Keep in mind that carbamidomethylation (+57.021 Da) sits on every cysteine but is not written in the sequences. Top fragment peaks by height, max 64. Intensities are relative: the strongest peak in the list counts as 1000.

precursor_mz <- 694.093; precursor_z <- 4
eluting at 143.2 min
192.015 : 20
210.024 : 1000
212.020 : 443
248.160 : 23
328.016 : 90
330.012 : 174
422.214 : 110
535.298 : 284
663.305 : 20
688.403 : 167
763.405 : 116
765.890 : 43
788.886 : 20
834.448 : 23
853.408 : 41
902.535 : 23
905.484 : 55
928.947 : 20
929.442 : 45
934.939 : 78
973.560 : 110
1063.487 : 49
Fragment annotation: {"y2 +TK": 248.160, "y6": 688.403, "y14 2+": 788.886, "y15 2+ +E": 853.408, "y16 2+ +Y": 934.939, "y19 2+ +DAA": 1063.487, "b4": 422.214, "b5 +L": 535.298, "b7 +ID": 763.405, "b8 +A": 834.448, "b9 +A": 905.484, "b17 2+": 929.442}
Candidate peptides:
1. HGVQLIDAAYEAHEEHGEVPVMITK (0.90)
Modifications: none; Formula: C122H189N33O39S; Calculated mass: 2772.3541 Da; Explained intensity: 34%; Source protein: Peptidase (ydcP, Q88H64); Species: Pseudomonas putida; Residues the ladder does not order: H1-Q4, A12-G17, E18-V19, P20-I23, T24-K25

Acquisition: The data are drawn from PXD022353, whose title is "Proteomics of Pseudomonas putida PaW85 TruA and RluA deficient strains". Sample species: Pseudomonas putida KT2440. The protein sample was treated with trypsin for digestion. Run on LTQ Orbitrap XL.